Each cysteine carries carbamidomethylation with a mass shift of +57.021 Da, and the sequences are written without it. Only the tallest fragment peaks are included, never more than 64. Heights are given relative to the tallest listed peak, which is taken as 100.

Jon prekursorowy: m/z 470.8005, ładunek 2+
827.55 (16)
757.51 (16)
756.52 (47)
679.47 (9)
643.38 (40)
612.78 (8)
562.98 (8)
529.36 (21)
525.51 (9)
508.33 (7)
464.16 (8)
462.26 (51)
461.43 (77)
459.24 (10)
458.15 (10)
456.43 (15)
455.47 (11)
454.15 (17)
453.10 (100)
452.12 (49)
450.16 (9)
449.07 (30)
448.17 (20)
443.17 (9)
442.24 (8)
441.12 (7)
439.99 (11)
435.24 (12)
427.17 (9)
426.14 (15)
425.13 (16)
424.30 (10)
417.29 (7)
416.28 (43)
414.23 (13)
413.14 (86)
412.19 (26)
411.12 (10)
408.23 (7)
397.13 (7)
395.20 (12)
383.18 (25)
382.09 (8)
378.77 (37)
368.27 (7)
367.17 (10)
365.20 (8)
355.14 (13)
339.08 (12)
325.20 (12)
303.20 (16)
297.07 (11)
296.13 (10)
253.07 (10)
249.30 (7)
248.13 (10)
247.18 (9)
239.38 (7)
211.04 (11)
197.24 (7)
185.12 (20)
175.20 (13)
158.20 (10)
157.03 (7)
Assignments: 175.20 is y_1, 185.12 is b_2, 303.20 is y_2, 378.77 is y_6²⁺, 395.20 is b_4-NH3, 412.19 is b_4, 416.28 is y_3, 417.29 is y_3 isotope, 461.43 is precursor-H2O²⁺, 508.33 is b_5-NH3, 529.36 is y_4, 643.38 is y_5, 756.52 is y_6, 757.51 is y_6 isotope, 827.55 is y_7
Likeliest peptide: IALNLLQR [50%]; LAINLLQR [50%]
The I/L forms fit the peaks equally well.

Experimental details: Experimental condition: organism: uncultivated soil bacteria; material: soil (bacterial protein); setting: grassland soil, untreated control area, 5-10 cm depth. The sample was digested using trypsin. The instrument used was LTQ Orbitrap. Fragment m/z values are accurate only to about 0.5.